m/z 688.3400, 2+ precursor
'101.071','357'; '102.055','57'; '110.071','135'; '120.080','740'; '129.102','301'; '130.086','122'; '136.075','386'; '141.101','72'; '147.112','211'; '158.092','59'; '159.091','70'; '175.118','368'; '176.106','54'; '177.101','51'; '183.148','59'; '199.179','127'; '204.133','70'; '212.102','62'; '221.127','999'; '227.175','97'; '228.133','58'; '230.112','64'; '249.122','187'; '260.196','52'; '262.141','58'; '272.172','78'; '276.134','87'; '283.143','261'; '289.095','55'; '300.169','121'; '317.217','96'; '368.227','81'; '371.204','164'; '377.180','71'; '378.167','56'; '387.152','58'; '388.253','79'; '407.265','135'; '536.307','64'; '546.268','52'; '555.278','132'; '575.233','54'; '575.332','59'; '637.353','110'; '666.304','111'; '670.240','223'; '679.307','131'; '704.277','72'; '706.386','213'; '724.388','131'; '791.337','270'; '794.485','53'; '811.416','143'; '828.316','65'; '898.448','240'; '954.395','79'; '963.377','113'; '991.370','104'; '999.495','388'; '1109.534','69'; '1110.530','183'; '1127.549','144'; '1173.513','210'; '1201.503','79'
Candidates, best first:
1) TFQTSSSTEFIK (99%)
Modified residues: none | Molecular formula: C61H94N14O22 | Calculated mass: 1374.6667 Da | Mass error: -0.9 ppm | Matched intensity: 53% | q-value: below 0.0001 | Residues the ladder does not order: T1-F2
Marked peaks:
101.071  Q immonium
102.055  E immonium
120.080  F immonium
129.102  y1-H2O
130.086  y1-NH3
147.112  y1
212.102  int. QT-H2O
221.127  a2
230.112  int. QT
249.122  b2
260.196  y2
276.134  int. FQ
377.180  b3
378.167  int. TEF
407.265  y3
536.307  y4
555.278  y10-H2O++
637.353  y5
724.388  y6
811.416  y7
898.448  y8
999.495  y9
1109.534  y10-H2O
1110.530  y10-NH3
1127.549  y10

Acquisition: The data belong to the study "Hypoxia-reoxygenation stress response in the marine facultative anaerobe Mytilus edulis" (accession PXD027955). Species of origin: Mytilus edulis. Sample details: material: digestive gland mitochondria; extract: phosphoprotein enrichment; treatment: hypoxia-reoxygenation (10 min anoxia, 15 min reoxygenation). Proteolysis: trypsin. The experiment used Q Exactive as its mass spectrometer.